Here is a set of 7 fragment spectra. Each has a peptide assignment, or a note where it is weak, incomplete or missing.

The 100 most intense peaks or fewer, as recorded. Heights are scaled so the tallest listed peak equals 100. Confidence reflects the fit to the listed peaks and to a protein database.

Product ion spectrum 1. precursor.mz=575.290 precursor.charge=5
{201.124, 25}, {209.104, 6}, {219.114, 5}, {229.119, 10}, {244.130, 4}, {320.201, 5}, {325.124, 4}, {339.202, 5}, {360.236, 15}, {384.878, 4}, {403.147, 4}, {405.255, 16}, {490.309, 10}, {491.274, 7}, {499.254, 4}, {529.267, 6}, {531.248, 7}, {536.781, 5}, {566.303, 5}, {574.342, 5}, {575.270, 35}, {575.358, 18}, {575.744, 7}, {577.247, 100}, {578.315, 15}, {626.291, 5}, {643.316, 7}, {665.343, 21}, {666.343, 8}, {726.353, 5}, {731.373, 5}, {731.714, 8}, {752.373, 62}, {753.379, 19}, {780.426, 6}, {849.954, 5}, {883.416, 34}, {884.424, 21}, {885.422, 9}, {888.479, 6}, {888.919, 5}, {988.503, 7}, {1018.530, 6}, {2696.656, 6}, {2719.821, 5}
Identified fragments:
y(3) 360.236
internal SEGE 403.147
y(4) 491.274
b(5) 529.267
y(5) 578.315
b(6)-NH3 626.291
b(6) 643.316
y(6) 665.343
y(6) iso1 666.343
y(7) 752.373
y(7) iso1 753.379
y(8) 883.416
y(8) iso1 884.424
y(8) iso2 885.422
Peptide matches: {"GKEVDNFVDKLKSEGETIMSSSMGKR": "strong"}

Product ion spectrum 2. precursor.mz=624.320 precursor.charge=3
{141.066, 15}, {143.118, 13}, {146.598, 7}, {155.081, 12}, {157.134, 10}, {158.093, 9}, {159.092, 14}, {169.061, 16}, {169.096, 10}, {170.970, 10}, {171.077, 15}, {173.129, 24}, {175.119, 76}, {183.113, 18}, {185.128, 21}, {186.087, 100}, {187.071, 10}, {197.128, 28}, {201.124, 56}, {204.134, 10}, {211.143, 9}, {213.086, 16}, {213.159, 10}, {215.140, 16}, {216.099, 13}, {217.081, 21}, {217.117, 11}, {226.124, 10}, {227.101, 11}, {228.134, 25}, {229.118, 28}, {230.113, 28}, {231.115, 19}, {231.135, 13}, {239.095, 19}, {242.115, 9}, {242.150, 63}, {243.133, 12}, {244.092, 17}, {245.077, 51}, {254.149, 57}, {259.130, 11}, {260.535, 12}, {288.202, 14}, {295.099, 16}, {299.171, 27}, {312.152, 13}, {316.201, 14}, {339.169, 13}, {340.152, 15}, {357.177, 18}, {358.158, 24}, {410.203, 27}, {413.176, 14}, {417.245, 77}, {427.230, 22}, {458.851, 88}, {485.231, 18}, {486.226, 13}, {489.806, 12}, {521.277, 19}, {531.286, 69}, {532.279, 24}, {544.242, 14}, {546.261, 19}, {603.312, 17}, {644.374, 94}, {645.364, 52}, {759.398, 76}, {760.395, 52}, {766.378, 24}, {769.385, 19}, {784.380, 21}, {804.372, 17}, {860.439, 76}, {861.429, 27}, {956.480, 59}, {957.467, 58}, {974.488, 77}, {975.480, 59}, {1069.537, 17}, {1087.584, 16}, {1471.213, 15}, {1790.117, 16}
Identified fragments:
a(2) 158.093
b(2)-NH3 169.061
y(1) 175.119
b(2) 186.087
internal ID-CO 201.124
internal Q(deam)I-CO 215.140
internal NT 216.099
internal TD 217.081
internal NL 228.134
internal ID 229.118
internal LQ 242.150
internal Q(deam)I 243.133
internal DQ(deam) 245.077
b(3) 299.171
internal QID 357.177
internal IDQ(deam) 358.158
b(4)-NH3 410.203
y(3) 417.245
b(4) 427.230
y(4) 531.286
y(5) 644.374
y(6) 759.398
y(6) iso1 760.395
b(7)-H2O 766.378
b(7) 784.380
y(7) 860.439
y(8)-H2O 956.480
y(8)-NH3 957.467
y(8) 974.488
y(9) 1087.584
Peptide matches: {"ANLQIDQ(deam)INTDLNLER": "strong", "ANLQ(deam)IDQINTDLNLER": "very weak"}

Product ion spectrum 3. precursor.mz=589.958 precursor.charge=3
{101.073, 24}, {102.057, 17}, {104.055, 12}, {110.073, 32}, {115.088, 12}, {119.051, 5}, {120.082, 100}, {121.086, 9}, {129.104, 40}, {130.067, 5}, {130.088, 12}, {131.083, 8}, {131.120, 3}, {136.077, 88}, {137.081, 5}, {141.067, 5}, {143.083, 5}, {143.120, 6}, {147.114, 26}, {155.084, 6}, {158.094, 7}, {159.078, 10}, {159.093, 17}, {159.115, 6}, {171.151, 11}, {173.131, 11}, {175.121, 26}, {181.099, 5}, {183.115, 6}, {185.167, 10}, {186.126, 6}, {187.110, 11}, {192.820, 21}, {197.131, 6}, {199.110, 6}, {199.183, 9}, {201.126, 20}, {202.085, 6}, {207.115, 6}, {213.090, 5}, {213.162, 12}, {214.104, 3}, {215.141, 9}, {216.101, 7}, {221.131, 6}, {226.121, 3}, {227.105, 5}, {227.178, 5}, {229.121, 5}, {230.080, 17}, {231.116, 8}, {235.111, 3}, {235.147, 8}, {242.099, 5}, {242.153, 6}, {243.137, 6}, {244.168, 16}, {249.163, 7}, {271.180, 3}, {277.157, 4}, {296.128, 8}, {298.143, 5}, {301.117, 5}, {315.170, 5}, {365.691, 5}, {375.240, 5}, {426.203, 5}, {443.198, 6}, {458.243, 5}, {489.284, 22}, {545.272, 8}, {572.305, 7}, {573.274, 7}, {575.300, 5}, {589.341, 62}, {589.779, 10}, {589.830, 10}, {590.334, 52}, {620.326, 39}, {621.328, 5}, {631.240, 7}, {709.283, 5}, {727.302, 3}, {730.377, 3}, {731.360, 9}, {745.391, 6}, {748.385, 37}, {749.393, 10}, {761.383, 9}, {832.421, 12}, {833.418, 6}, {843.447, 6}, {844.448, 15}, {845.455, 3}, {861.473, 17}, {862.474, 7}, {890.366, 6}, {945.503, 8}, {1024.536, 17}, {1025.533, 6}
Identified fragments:
imm Q 101.073
imm M 104.055
imm Y 136.077
imm Y iso1 137.081
y(1)-NH3 158.094
y(1) 175.121
a(2) 202.085
b(2) 230.080
y(2)-NH3 271.180
b(3) 301.117
internal AKN(deam) 315.170
y(6)-H2O++ 365.691
y(3) 375.240
y(4) 489.284
y(5) 620.326
y(5) iso1 621.328
y(6)-H2O 730.377
y(6)-NH3 731.360
y(6) 748.385
y(6) iso1 749.393
y(7)-NH3 844.448
y(7)-NH3 iso1 845.455
y(7) 861.473
y(7) iso1 862.474
y(8) 1024.536
y(8) iso1 1025.533
Peptide matches: {"DNAKN(deam)SLYLQMNSLR": "moderate", "DNAKNSLYLQMNSLR picked at isotope +1": "very weak"}

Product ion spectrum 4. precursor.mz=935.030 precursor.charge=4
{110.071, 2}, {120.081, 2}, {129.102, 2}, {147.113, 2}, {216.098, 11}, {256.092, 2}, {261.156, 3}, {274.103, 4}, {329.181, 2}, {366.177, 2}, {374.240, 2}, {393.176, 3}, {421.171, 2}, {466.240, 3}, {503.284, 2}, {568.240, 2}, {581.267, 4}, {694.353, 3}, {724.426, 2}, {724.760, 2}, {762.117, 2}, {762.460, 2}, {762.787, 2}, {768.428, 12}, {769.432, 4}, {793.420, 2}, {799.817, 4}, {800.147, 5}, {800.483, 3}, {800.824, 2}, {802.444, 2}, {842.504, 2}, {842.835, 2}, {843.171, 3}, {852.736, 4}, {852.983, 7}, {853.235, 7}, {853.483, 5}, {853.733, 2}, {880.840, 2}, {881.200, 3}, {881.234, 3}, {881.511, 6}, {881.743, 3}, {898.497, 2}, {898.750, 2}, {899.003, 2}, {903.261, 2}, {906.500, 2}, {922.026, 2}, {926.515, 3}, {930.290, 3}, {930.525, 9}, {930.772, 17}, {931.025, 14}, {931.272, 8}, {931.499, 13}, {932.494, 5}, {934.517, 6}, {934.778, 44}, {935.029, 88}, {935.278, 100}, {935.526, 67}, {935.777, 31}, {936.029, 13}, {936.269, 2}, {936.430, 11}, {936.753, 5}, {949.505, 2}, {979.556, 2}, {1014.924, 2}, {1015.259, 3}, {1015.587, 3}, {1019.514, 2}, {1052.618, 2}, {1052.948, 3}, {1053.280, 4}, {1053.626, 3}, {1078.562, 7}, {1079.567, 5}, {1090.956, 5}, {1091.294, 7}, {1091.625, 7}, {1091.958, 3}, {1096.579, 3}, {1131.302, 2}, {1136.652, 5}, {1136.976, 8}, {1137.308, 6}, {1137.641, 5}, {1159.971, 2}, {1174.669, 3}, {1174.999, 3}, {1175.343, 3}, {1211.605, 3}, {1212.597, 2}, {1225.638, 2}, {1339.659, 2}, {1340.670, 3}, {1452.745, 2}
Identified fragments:
imm H 110.071
imm F 120.081
y(1)-H2O 129.102
y(1) 147.113
b(2) 216.098
y(2) 261.156
b(3) 329.181
internal IHD 366.177
y(3) 374.240
b(4) 466.240
y(4) 503.284
b(5) 581.267
b(6) 694.353
b(20)+++ 724.426
b(20)+++ iso1 724.760
b(21)+++ 762.117
b(7) 793.420
b(22)+++ 799.817
b(22)+++ iso1 800.147
b(22)+++ iso2 800.483
b(22)+++ iso3 800.824
y(7) 802.444
b(23)+++ 842.504
b(23)+++ iso1 842.835
b(23)+++ iso2 843.171
y(30)++++ 852.736
y(30)++++ iso1 852.983
y(30)++++ iso2 853.235
y(30)++++ iso3 853.483
b(24)+++ 880.840
b(8) 906.500
precursor-H2O++++ 930.290
precursor-NH3++++ 930.525
precursor-NH3++++ iso1 930.772
precursor-NH3++++ iso2 931.025
precursor-NH3++++ iso3 931.272
y(8)-H2O 931.499
precursor++++ 934.778
precursor++++ iso1 935.029
precursor++++ iso2 935.278
precursor++++ iso3 935.526
y(8) 949.505
y(27)+++ 1014.924
y(27)+++ iso1 1015.259
y(27)+++ iso2 1015.587
y(28)+++ 1052.618
y(28)+++ iso1 1052.948
y(28)+++ iso2 1053.280
y(9)-H2O 1078.562
y(9)-H2O iso1 1079.567
y(29)+++ 1090.956
y(29)+++ iso1 1091.294
y(29)+++ iso2 1091.625
y(29)+++ iso3 1091.958
y(9) 1096.579
y(30)+++ 1136.652
y(10) 1211.605
y(10) iso1 1212.597
y(11) 1339.659
y(11) iso1 1340.670
y(12) 1452.745
Peptide matches: {"SQIHDIVLVGGSTRIPKIQKLLQDFFNGKELNK picked at isotope +1": "moderate", "SQIHDIVLVGGSTRIPKIQ(deam)KLLQDFFNGKELNK": "very weak"}

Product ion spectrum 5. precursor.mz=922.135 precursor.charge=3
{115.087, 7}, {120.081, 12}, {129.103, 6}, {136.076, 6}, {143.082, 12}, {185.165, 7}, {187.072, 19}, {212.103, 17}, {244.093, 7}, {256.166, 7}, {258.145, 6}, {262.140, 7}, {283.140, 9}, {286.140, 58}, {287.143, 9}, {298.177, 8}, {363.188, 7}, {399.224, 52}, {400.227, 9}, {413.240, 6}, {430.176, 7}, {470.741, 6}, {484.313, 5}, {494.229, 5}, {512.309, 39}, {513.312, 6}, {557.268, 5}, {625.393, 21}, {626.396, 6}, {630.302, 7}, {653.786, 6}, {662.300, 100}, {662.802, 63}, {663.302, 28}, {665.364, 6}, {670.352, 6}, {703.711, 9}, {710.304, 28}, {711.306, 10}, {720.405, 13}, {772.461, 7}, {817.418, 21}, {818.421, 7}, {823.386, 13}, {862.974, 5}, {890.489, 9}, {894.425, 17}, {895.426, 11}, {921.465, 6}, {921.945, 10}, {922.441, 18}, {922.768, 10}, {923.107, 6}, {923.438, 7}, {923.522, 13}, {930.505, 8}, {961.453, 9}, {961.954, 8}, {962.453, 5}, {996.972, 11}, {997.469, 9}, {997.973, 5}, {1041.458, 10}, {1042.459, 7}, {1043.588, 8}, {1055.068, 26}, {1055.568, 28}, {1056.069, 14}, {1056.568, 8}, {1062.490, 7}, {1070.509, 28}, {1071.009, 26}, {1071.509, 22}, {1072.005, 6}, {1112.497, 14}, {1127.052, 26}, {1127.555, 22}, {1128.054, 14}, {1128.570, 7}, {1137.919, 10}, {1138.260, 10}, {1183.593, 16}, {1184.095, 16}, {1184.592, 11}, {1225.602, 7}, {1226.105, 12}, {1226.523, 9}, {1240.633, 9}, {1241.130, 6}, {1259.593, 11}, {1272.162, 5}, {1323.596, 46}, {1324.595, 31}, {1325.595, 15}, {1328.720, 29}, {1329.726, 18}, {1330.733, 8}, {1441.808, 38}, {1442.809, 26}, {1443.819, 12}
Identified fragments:
imm F 120.081
y(1)-H2O 129.103
b(2) 187.072
internal PN 212.103
internal QD 244.093
a(3) 258.145
y(2) 262.140
internal PNA 283.140
b(3) 286.140
b(3) iso1 287.143
y(3) 363.188
b(4) 399.224
b(4) iso1 400.227
internal PNAM(ox) 430.176
a(5) 484.313
y(4) 494.229
b(5) 512.309
b(5) iso1 513.312
b(6) 625.393
b(6) iso1 626.396
y(12)-CH4SO++ 630.302
y(12)-NH3++ 653.786
y(12)++ 662.300
y(12)++ iso1 662.802
y(12)++ iso2 663.302
y(6) 710.304
y(6) iso1 711.306
b(7) 772.461
y(7) 823.386
y(8) 894.425
y(8) iso1 895.426
y(17)++ 961.453
y(17)++ iso1 961.954
y(17)++ iso2 962.453
y(18)++ 996.972
y(18)++ iso1 997.469
y(18)++ iso2 997.973
y(9) 1041.458
y(9) iso1 1042.459
y(19)++ 1070.509
y(19)++ iso1 1071.009
y(19)++ iso2 1071.509
y(19)++ iso3 1072.005
y(10) 1112.497
y(20)++ 1127.052
y(20)++ iso1 1127.555
y(20)++ iso2 1128.054
y(21)++ 1183.593
y(21)++ iso1 1184.095
y(21)++ iso2 1184.592
y(12)-CH4SO 1259.593
y(12) 1323.596
y(12) iso1 1324.595
y(12) iso2 1325.595
b(12) 1328.720
b(12) iso1 1329.726
b(12) iso2 1330.733
b(13) 1441.808
b(13) iso1 1442.809
b(13) iso2 1443.819
Peptide matches: {"DAVLLLFANKQDLPNAM(ox)AISEMTDK": "very strong"}

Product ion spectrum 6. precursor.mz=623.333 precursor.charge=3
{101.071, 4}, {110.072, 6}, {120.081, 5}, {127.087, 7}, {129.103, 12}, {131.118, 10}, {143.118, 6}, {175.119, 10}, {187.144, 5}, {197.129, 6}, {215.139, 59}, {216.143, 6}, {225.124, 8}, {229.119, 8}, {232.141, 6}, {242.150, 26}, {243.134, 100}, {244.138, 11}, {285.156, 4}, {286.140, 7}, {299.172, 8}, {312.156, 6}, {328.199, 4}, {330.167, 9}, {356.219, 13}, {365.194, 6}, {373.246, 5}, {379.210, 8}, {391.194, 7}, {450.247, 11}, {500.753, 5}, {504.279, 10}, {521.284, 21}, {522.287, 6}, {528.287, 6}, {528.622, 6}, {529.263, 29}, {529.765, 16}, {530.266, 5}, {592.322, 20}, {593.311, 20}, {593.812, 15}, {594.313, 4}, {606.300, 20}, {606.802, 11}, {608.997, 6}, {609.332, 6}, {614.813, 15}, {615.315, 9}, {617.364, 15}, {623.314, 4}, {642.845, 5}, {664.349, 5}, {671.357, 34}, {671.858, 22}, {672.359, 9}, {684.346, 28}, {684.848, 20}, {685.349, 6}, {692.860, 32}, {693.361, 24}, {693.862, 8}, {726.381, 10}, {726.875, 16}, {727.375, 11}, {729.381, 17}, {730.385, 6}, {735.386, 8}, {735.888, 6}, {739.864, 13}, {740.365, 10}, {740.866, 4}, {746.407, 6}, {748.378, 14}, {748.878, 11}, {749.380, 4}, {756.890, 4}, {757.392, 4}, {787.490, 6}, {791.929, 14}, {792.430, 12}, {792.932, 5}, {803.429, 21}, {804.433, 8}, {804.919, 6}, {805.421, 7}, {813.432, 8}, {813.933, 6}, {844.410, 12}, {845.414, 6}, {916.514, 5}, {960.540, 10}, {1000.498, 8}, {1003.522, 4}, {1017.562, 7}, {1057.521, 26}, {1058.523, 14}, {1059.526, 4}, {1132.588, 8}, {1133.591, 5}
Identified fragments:
imm Q 101.071
imm H 110.072
imm F 120.081
a(1) 129.103
y(1) 175.119
y(2) 232.141
internal QGV 285.156
b(2) 286.140
internal LQG 299.172
y(7)++ 365.194
y(3) 379.210
y(4) 450.247
y(10)++ 500.753
b(10)-NH3++ 504.279
y(5) 521.284
y(5) iso1 522.287
y(16)+++ 528.287
y(16)+++ iso1 528.622
y(11)++ 529.263
y(11)++ iso1 529.765
y(11)++ iso2 530.266
y(6) 592.322
y(12)++ 593.311
y(12)++ iso1 593.812
y(12)++ iso2 594.313
y(13)++ 642.845
y(14)++ 671.357
y(14)++ iso1 671.858
y(14)++ iso2 672.359
y(15)-H2O++ 726.381
y(15)-NH3++ 726.875
y(15)-NH3++ iso1 727.375
y(7) 729.381
y(7) iso1 730.385
y(15)++ 735.386
y(15)++ iso1 735.888
y(16)++ 791.929
y(16)++ iso1 792.430
y(16)++ iso2 792.932
y(8) 844.410
y(8) iso1 845.414
y(10) 1000.498
y(11) 1057.521
y(11) iso1 1058.523
y(11) iso2 1059.526
Peptide matches: {"(carb)-LELQGVKGGVDHAAAFGR": "weak", "LELQGVK(carb)GGVDHAAAFGR": "very weak"}

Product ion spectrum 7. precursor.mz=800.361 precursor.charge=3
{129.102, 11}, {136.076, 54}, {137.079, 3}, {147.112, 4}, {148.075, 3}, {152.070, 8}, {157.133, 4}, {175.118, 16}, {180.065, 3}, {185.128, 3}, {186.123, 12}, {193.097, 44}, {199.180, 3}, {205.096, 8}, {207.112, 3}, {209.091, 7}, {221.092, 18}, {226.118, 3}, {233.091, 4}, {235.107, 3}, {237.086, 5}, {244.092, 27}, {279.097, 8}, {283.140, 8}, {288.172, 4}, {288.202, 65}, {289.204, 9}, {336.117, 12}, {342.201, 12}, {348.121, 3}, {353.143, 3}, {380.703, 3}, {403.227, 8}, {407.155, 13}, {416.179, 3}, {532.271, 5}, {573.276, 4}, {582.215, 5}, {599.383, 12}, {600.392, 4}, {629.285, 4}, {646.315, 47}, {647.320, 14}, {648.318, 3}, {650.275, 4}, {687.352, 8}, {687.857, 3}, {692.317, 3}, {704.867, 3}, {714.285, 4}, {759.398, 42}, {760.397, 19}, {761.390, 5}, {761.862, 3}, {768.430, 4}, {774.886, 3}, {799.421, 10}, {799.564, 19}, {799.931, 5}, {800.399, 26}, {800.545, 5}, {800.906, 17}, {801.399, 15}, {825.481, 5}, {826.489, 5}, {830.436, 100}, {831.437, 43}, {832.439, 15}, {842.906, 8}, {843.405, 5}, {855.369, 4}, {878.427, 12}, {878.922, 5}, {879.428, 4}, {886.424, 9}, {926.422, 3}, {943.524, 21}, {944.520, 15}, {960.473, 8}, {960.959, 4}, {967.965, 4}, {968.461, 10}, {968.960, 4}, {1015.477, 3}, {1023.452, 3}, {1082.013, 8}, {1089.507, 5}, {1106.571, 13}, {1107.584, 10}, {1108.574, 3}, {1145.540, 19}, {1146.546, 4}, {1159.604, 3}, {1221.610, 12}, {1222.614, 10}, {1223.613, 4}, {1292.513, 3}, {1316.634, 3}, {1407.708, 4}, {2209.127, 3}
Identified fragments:
imm Y 136.076
imm Y iso1 137.079
internal IA-CO 157.133
y(1) 175.118
internal IA 185.128
internal GK 186.123
internal YA-CO 207.112
internal YA 235.107
internal DQ 244.092
internal YD 279.097
y(2) 288.202
y(2) iso1 289.204
internal YDG 336.117
y(3) 403.227
internal DQY 407.155
internal DGKD 416.179
y(4) 532.271
y(5)-NH3 629.285
y(5) 646.315
y(5) iso1 647.320
y(5) iso2 648.318
y(6) 759.398
y(6) iso1 760.397
y(7) 830.436
y(7) iso1 831.437
y(7) iso2 832.439
y(14)++ 842.906
y(14)++ iso1 843.405
y(15)++ 878.427
y(15)++ iso1 878.922
y(15)++ iso2 879.428
y(8) 943.524
y(8) iso1 944.520
y(17)-NH3++ 1015.477
y(9) 1106.571
y(9) iso1 1107.584
y(10) 1221.610
y(10) iso1 1222.614
y(10) iso2 1223.613
Peptide matches: {"(carb)-GHDQYAYDGKDYIALNEDLR": "strong"}

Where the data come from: The analysed material came from Homo sapiens. Proteolysis: trypsin. Acquired with HCD fragmentation.